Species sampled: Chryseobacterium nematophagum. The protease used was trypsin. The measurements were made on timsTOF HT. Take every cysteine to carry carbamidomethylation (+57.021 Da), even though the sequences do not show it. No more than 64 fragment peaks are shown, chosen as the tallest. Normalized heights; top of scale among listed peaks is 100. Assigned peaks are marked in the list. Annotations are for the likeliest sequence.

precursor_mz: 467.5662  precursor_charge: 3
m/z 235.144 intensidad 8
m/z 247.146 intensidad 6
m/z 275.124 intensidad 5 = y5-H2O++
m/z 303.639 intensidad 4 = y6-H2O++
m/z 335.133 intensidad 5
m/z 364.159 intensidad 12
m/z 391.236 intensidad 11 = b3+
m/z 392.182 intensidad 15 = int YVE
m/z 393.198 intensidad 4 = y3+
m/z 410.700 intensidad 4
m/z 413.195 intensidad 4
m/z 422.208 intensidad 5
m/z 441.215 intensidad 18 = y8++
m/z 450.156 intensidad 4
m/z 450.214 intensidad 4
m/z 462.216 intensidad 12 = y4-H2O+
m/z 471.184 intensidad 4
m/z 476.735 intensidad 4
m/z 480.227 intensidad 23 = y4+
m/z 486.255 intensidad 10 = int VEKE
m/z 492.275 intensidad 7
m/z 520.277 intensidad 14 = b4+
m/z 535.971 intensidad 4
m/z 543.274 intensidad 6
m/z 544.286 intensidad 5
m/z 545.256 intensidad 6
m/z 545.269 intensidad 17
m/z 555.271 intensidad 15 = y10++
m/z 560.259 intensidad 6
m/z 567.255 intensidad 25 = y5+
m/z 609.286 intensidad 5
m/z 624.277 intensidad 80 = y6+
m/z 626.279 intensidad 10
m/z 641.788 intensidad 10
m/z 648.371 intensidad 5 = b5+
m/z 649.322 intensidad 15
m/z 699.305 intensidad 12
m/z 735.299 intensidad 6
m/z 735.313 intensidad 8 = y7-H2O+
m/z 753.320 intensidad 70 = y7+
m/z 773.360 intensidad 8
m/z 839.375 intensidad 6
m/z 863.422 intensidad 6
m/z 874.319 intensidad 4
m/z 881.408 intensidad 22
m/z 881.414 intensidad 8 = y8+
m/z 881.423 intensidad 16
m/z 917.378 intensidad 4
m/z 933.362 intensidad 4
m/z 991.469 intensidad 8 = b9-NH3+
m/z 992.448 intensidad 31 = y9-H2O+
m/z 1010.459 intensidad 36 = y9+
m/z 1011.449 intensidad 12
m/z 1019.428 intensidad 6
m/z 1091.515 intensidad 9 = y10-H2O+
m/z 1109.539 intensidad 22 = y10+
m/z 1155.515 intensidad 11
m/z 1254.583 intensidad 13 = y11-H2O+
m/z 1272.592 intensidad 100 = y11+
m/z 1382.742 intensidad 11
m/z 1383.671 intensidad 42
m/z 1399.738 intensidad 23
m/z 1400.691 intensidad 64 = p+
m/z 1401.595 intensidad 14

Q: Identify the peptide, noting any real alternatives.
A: KYVEKEGSSSMR 0.99